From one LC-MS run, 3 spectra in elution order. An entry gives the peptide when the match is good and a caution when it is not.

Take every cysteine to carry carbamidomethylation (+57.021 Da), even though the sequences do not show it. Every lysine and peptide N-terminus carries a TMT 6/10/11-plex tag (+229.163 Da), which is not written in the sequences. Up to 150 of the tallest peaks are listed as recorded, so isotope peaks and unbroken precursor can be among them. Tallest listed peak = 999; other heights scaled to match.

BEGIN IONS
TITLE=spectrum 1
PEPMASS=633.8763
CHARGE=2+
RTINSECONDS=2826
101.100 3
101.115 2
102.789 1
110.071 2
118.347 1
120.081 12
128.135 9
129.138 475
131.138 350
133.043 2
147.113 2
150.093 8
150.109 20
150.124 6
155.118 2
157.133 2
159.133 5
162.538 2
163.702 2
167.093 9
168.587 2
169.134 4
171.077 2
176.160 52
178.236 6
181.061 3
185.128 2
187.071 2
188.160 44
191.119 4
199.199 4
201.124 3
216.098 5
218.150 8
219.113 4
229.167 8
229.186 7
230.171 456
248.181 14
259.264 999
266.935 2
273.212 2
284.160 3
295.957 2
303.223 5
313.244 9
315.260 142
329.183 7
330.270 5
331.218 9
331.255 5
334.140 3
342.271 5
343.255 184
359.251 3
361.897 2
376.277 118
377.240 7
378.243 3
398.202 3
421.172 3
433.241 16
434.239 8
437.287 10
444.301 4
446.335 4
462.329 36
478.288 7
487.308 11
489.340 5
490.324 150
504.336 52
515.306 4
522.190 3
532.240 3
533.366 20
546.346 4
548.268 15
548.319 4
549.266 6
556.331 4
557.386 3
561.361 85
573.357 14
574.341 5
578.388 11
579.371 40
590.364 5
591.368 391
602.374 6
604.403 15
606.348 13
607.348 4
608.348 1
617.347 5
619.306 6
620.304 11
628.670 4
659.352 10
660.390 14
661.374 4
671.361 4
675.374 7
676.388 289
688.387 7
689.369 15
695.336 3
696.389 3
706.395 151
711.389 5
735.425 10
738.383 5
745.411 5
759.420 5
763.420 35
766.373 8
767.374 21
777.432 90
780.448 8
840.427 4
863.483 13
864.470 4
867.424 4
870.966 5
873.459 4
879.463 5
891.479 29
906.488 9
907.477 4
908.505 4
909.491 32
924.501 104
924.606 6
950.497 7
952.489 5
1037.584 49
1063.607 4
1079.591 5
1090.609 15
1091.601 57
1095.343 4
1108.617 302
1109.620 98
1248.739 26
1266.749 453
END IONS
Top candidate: not identified

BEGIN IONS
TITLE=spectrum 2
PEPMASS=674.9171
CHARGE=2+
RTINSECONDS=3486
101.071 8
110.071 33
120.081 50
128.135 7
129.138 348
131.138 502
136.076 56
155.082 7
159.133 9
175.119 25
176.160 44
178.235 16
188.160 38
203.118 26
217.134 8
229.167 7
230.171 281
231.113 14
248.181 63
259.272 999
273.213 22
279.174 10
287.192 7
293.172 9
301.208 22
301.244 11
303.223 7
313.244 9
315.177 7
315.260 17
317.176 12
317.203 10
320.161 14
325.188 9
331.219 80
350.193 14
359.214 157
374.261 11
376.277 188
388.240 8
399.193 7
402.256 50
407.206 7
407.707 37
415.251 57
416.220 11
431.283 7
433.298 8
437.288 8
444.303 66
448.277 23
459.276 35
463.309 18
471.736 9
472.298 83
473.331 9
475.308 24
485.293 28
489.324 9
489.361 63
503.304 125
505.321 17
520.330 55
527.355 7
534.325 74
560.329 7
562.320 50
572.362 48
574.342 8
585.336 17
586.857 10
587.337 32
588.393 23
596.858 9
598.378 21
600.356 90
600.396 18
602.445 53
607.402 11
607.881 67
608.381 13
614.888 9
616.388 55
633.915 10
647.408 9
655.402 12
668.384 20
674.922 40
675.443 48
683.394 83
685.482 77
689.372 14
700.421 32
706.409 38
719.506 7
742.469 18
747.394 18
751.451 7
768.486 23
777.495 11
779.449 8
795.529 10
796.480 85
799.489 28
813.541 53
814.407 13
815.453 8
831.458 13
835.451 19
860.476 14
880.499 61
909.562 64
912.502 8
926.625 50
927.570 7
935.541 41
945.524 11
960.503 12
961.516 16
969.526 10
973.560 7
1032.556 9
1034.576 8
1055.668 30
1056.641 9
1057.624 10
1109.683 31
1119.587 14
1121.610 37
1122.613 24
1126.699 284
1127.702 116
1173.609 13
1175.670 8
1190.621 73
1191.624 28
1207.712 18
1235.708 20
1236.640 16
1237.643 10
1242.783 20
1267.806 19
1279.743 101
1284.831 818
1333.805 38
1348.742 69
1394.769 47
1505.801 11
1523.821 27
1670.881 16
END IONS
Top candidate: EIQM(+15.99)LIK
Assignment confidence: 80%
Other candidates: n/a
Peak annotations: 101.071 -> imm(Q); 128.135 -> tag reporter; 129.138 -> tag reporter; 131.138 -> tag reporter; 230.171 -> intact tag; 331.219 -> a1; 359.214 -> b1; 376.277 -> y1; 444.303 -> a2; 472.298 -> b2; 489.361 -> y2; 572.362 -> a3; 600.356 -> b3; 602.445 -> y3; 674.922 -> prec²⁺; 683.394 -> b4-CH4SO; 685.482 -> y4-CH4SO; 747.394 -> b4; 796.480 -> b5-CH4SO; 813.541 -> y5-CH4SO; 860.476 -> b5; 909.562 -> b6-CH4SO; 926.625 -> y6-CH4SO; 973.560 -> b6
Probable second peptide in the scan: TATIYM(+15.99)TFENSKEWGSK (4+), giving 402.256 -> b2; 463.309 -> y2; 503.304 -> b3; 520.330 -> y3; 616.388 -> b4; 706.409 -> y4; 779.449 -> b5; 835.451 -> y5; 1279.743 -> y7

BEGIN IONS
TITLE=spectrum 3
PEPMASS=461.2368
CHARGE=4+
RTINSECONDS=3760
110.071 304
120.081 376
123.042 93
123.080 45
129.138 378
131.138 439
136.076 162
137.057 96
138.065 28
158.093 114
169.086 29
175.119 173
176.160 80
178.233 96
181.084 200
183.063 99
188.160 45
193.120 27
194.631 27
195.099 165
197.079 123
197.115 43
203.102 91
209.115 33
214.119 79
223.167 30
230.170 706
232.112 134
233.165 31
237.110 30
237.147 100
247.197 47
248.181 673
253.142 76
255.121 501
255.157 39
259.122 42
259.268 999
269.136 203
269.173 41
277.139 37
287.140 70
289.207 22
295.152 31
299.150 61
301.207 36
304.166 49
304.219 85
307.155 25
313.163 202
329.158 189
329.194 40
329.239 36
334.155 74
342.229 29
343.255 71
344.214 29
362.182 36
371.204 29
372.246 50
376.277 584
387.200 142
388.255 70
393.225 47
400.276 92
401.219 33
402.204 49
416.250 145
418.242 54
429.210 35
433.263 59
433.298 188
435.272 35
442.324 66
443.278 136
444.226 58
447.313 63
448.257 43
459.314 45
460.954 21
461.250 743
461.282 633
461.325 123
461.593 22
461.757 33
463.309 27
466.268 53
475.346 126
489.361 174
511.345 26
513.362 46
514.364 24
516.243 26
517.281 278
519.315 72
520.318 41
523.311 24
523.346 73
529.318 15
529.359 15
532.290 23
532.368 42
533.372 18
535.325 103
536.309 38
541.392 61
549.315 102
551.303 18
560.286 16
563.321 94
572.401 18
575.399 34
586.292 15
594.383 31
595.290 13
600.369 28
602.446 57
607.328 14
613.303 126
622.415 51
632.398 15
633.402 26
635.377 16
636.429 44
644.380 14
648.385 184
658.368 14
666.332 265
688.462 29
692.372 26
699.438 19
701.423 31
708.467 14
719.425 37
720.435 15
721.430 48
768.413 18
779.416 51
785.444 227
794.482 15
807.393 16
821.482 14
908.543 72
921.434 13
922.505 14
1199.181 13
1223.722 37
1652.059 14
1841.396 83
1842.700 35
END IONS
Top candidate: WFENNHHVNFLR
Assignment confidence: 85%
Other candidates: n/a
Peak annotations: 110.071 -> imm(H); 120.081 -> imm(F); 129.138 -> tag reporter; 131.138 -> tag reporter; 158.093 -> y1-NH3; 175.119 -> y1; 230.170 -> intact tag; 388.255 -> a1; 393.225 -> y6²⁺; 416.250 -> b1; 418.242 -> y3-NH3; 435.272 -> y3; 532.290 -> y4-NH3; 535.325 -> a2; 549.315 -> y4; 563.321 -> b2; 648.385 -> y5; 768.413 -> y6-NH3; 785.444 -> y6; 922.505 -> y7

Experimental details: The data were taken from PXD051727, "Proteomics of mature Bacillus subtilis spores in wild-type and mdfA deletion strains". Derived from Bacillus subtilis PY79. Sample conditions: strain: PY79; material: mature spores; extract: high pH reversed-phase peptide fraction; fraction: 5. The digestion used trypsin. Spectra from Orbitrap Fusion.